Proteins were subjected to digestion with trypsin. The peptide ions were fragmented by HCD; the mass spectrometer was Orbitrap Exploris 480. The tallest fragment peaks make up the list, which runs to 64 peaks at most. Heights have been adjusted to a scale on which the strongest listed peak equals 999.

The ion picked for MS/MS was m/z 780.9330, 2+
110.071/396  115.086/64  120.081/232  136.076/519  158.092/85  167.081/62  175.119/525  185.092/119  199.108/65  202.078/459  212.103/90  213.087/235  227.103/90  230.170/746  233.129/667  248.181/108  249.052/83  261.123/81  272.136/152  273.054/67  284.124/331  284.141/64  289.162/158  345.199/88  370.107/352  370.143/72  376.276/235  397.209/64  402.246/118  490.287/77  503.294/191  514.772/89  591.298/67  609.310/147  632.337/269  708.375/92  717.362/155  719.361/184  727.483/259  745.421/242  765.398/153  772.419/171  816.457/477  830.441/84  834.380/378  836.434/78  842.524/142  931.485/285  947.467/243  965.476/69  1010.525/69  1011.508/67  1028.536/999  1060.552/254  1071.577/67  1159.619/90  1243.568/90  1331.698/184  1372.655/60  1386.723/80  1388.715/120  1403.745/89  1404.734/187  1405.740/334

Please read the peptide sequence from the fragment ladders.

Since the precursor at m/z 780.9330 has charge 2+, its neutral mass is 1559.851 Da.

We read the y series from the C-terminus, starting from water plus a proton (19.018):
y1 175.119: +156.101 = R
y2 289.162: +114.043 = N
y3 402.246: +113.084 = L/I
y 727.483: +325.237 = an unresolved gap
y 1071.577: +344.094 = an unresolved gap
How far from the last y ion to MH+? 489.28 = tentatively L/I + M(+15.99), or P + Y, after taking off the terminal +229.16, order unknown

b ions, from the N-terminus, starting at a proton (1.007):
b2 490.287: +489.280 = tentatively L/I + M(+15.99), or P + Y, after taking off the terminal +229.16, order unknown
b4 719.361: +229.074 = tentatively D + N, order unknown
b5 834.380: +115.019 = D
b6 947.467: +113.087 = L/I
b7 1060.552: +113.085 = L/I
b8 1159.619: +99.067 = V
Final b -> MH+ less water: 383.23 = an unresolved gap

Combined: <gap 489.280><gap 229.074>DLLVLNR. These steps give only the mass of each gap. L is written for L/I.

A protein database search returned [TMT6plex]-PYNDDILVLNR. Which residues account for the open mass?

[TMT6plex]-PY accounts for the 489.280 gap (calc. 489.279).
ND accounts for the 229.074 gap (calc. 229.070).
Peptide mass: 1559.851 Da (calculated).

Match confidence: near certain, 99%
Explained peaks: {"136.076": "Y immonium", "158.092": "y1-NH3", "175.119": "y1", "230.170": "whole tag", "272.136": "y2-NH3", "289.162": "y2", "402.246": "y3", "490.287": "b2", "609.310": "y10-NH3^2", "719.361": "b4", "727.483": "y6", "772.419": "precursor-NH3^2", "834.380": "b5", "947.467": "b6", "1060.552": "b7", "1071.577": "y9", "1159.619": "b8"}